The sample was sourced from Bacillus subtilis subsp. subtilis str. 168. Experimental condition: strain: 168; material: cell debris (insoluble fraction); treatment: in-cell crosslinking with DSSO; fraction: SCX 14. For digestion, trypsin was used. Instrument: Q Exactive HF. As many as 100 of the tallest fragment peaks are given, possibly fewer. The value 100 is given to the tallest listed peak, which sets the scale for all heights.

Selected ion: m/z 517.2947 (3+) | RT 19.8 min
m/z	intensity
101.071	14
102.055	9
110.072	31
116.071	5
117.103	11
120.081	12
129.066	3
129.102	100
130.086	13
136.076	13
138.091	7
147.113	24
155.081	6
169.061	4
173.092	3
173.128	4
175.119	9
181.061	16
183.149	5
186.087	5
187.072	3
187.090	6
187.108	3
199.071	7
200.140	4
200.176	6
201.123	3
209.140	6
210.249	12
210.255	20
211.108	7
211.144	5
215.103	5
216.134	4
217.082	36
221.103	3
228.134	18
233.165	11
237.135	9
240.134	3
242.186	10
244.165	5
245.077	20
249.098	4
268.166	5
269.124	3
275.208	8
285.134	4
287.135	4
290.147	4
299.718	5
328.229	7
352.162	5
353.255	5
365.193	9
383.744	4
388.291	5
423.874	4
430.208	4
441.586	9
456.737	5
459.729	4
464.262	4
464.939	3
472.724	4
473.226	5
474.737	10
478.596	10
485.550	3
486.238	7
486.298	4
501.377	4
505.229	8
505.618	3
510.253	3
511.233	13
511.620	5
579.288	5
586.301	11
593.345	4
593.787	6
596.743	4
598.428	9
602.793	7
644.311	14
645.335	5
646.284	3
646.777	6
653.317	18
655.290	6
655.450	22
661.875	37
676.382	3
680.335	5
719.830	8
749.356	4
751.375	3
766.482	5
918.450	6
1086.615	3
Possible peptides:
1. VQHVDTSQGPLLKK (99%)
PTMs: none | Theoretical neutral mass: 1548.8624 Da | Error: -0.1 ppm | Bond coverage: 11 of 13 | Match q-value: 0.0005 | Protein match: UPF0699 transmembrane protein YdbS (ydbS, P96615) | Protein positions: 103-116
Ions assigned: y1 at 147.113; y2 at 275.208; y3 at 388.291; y4 at 501.377; y5 at 598.428; y5++ at 299.718; y6 at 655.450; y6++ at 328.229; y9++ at 486.298; y10 at 1086.615; y11++ at 593.345; y12++ at 661.875; y12+++ at 441.586; b2 at 228.134; b3 at 365.193; b4 at 464.262; b5 at 579.288; b5++ at 290.147; b6 at 680.335; y1-H2O at 129.102; y1-NH3 at 130.086; y7-NH3 at 766.482; y7-NH3++ at 383.744; b2-NH3 at 211.108; b7-H2O at 749.356; a2 at 200.140; precursor-NH3+++ at 511.620; internal GPL at 268.166; internal HVD at 352.162; immonium Q at 101.071; immonium H at 110.072